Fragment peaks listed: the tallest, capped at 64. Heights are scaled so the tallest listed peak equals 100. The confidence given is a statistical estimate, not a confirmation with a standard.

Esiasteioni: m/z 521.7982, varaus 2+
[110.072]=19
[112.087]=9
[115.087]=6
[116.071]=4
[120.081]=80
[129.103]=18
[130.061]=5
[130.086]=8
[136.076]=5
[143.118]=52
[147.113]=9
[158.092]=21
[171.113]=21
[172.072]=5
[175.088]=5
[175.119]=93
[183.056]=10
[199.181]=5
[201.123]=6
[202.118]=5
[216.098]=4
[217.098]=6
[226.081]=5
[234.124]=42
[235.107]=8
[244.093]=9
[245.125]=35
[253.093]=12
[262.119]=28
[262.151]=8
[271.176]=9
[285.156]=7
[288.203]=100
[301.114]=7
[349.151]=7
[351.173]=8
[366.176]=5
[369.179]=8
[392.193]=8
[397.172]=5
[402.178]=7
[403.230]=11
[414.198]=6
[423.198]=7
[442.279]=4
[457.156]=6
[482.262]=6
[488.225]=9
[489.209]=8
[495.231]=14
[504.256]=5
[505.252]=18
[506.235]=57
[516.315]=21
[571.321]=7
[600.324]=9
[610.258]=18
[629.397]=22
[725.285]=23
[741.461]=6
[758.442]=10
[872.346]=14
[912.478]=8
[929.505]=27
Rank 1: LGNEILDLR
Reliability: near certain
Calculated mass: 1041.5819 Da | Explained intensity: 44% | Bond coverage: 8 of 8 | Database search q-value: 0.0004 | Order taken from the database: none
Identified fragments:
[110.072]=19 n/a
[112.087]=9 imm. R-NH3
[115.087]=6 n/a
[116.071]=4 n/a
[120.081]=80 n/a
[129.103]=18 n/a
[130.061]=5 n/a
[130.086]=8 n/a
[136.076]=5 n/a
[143.118]=52 a2+
[147.113]=9 n/a
[158.092]=21 y1-NH3+
[171.113]=21 b2+
[172.072]=5 int GN
[175.088]=5 n/a
[175.119]=93 y1+
[183.056]=10 n/a
[199.181]=5 n/a
[201.123]=6 n/a
[202.118]=5 n/a
[216.098]=4 int NE-CO
[217.098]=6 n/a
[226.081]=5 int NE-H2O
[234.124]=42 n/a
[235.107]=8 n/a
[244.093]=9 int NE
[245.125]=35 n/a
[253.093]=12 n/a
[262.119]=28 n/a
[262.151]=8 n/a
[271.176]=9 y2-NH3+
[285.156]=7 b3+
[288.203]=100 y2+
[301.114]=7 int GNE
[349.151]=7 n/a
[351.173]=8 n/a
[366.176]=5 n/a
[369.179]=8 n/a
[392.193]=8 n/a
[397.172]=5 b4-NH3+
[402.178]=7 n/a
[403.230]=11 y3+
[414.198]=6 b4+
[423.198]=7 n/a
[442.279]=4 n/a
[457.156]=6 n/a
[482.262]=6 n/a
[488.225]=9 n/a
[489.209]=8 n/a
[495.231]=14 n/a
[504.256]=5 n/a
[505.252]=18 n/a
[506.235]=57 n/a
[516.315]=21 y4+
[571.321]=7 n/a
[600.324]=9 n/a
[610.258]=18 n/a
[629.397]=22 y5+
[725.285]=23 n/a
[741.461]=6 n/a
[758.442]=10 y6+
[872.346]=14 n/a
[912.478]=8 y8-NH3+
[929.505]=27 y8+

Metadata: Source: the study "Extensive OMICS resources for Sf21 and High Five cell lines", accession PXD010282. Species in the dataset: Spodoptera frugiperda and Trichoplusia ni. Experimental condition: strain: Sf21; material: cells; extract: tryptic peptides, high pH reversed-phase prefractionated; method: MaxQuant Andromeda peak list, HCD FTMS. The sample was digested using trypsin. Processing: isotope clusters collapsed and converted to charge 1; other peaks left as measured.